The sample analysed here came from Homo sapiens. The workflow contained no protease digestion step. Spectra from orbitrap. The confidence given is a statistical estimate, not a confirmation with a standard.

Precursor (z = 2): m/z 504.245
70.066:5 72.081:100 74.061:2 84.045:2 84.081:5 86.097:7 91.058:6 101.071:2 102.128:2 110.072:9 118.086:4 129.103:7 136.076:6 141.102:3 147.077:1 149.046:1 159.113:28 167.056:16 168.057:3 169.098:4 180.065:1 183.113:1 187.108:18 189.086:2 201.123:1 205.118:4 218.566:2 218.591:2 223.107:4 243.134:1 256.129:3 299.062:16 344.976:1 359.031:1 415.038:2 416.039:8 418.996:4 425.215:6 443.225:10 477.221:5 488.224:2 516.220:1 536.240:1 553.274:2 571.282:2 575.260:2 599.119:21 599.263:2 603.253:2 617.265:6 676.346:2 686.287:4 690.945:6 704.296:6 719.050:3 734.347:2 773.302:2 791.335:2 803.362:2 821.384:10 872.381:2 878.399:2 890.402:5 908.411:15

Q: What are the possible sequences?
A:
- VSSYQHTSV (confidence 99%)

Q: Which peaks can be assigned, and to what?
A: 118.09 (y1), 205.12 (y2), 443.23 (y4), 571.28 (y5), 734.35 (y6), 821.38 (y7), 908.41 (y8), 187.11 (b2), 803.36 (b7), 890.40 (b8), 425.22 (y4-H2O), 553.27 (y5-H2O), 169.10 (b2-H2O), 256.13 (b3-H2O), 159.11 (a2), 189.09 (TS internal), 516.22 (SYQH internal), 72.08 (Imm-V), 74.06 (Imm-T), 84.05 (Imm-Q-NH3), 101.07 (Imm-Q), 110.07 (Imm-H), 136.08 (Imm-Y)

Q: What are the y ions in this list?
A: y1, y2, y4, y5, y6, y7 and y8.